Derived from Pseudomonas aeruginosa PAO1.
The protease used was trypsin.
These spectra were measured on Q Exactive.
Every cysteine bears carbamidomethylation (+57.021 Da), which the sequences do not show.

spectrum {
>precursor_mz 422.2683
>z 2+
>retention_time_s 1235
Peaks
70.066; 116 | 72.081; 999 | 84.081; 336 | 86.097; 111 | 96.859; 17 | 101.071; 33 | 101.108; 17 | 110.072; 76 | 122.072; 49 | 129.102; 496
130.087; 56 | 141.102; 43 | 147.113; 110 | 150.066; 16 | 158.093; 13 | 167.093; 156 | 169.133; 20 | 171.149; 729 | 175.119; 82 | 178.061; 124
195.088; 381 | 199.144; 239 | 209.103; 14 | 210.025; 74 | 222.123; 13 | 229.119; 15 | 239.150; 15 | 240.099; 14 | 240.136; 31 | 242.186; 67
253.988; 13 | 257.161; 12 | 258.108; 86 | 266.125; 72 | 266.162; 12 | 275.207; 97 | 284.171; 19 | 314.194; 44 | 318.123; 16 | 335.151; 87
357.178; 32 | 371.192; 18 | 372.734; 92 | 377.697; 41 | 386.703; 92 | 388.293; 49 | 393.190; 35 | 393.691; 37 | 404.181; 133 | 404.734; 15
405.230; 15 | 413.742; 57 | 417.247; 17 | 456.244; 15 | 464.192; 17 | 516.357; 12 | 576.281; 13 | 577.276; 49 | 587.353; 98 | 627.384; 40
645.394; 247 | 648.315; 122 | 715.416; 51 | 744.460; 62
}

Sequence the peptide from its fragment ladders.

The neutral mass calculated from the precursor m/z 422.2683 and charge 2+ is 842.522 Da.

Here is the y series, read from the C-terminus and starting from water plus a proton (19.018):
y1 147.113: +128.095 = K
y2 275.207: +128.094 = K
y3 388.293: +113.086 = L/I
y4 516.357: +128.064 = Q
y5 645.394: +129.037 = E
y6 744.460: +99.066 = V
From the last y ion to the intact peptide (MH+): 99.07 = V

For the b series, read from the N-terminus and start from a proton (1.007):
b2 199.144: +198.137 = tentatively V + V
b4 456.244: +257.100 = a gap, perhaps A + W, or C(+57.02) + P, or E + Q
MH+ less water exceeds the last b ion by 369.27, corresponding to an unresolved gap

With a calculated mass of 842.523 Da, VVEQIKK is the matched peptide. The steps do not tell L from I, so the letters chosen there are not shown by the ladders.

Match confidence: 99%
Annotated peaks: 147.113 is y1+, 275.207 is y2+, 388.293 is y3+, 516.357 is y4+, 645.394 is y5+, 744.460 is y6+, 372.734 is y6++, 199.144 is b2+, 456.244 is b4+, 129.102 is y1-H2O+, 130.087 is y1-NH3+, 627.384 is y5-H2O+, 314.194 is y5-H2O++, 171.149 is a2+, 229.119 is internal VE, 240.099 is internal EQ-H2O, 242.186 is internal IK, 258.108 is internal EQ, 357.178 is internal VEQ, 371.192 is internal EQI, 72.081 is Imm-V, 84.081 is Imm-K-NH3, 86.097 is Imm-L/I, 101.071 is Imm-Q, 101.108 is Imm-K
Likely also present: GHALECR [z=2] - 175.119 is y1+, 195.088 is b2+, 266.125 is b3+, 335.151 is y2+, 464.192 is y3+, 577.276 is y4+, 648.315 is y5+